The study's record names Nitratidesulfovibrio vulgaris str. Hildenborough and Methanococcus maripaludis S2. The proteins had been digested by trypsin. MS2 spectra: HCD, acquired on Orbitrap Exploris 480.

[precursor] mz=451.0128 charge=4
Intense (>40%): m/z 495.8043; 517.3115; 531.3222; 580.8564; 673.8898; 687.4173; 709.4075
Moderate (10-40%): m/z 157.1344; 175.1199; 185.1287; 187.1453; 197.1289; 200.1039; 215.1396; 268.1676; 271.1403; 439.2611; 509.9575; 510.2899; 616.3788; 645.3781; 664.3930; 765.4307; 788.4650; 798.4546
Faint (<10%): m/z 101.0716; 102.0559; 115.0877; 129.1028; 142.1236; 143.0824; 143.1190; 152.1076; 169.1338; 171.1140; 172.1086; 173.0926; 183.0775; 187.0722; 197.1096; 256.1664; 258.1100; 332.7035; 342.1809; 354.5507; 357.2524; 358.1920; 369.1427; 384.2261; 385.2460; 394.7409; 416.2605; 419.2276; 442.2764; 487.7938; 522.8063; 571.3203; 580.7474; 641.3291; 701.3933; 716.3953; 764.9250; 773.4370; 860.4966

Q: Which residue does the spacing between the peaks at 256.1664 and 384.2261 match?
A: The two peaks differ by 128.0597; this matches glutamine (Q), residue mass 128.0586.

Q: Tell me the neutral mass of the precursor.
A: The expression (m/z − 1.00728) × 4 evaluates to 1800.022 Da.

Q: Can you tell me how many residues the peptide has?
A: It contains 18 residues.

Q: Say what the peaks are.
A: 175.1199 y1 +R; 664.3930 y6; 332.7035 y6(2+); 439.2611 y8(2+) +GR; 495.8043 y9(2+) +L; 531.3222 y10(2+) +A; 354.5507 y10(3+); 580.8564 y11(2+) +V; 645.3781 y12(2+) +E; 673.8898 y13(2+) +G; 709.4075 y14(2+) +A; 773.4370 y15(2+) +Q; 185.1287 b2 +IA; 256.1664 b3 +A; 384.2261 b4 +Q; 641.3291 b7 +AGE; 860.4966 y8-17; 522.8063 y10-17(2+); 764.9250 y15-17(2+); 157.1344 a2; 115.0877 int AA-28; 143.0824 int AA; 143.1190 int VA-28; 171.1140 int VA; 172.1086 int AQ-28; 187.0722 int GE; 200.1039 int AQ; 258.1100 int AGE; 271.1403 int AAQ; 342.1809 int AAQA; 101.0716 imm Q; 102.0559 imm E; 765.4307 y15-17(2+) M+1

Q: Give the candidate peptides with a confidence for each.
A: IAAQAGEVALGRPHALAR
Confidence in the match: 99%
Likely interfering peptide: LTAVTLQR (2+, m/z 451.28): 215.1396 b2; 385.2460 b4; 416.2605 y3; 517.3115 y4; 616.3788 y5; 687.4173 y6; 788.4650 y7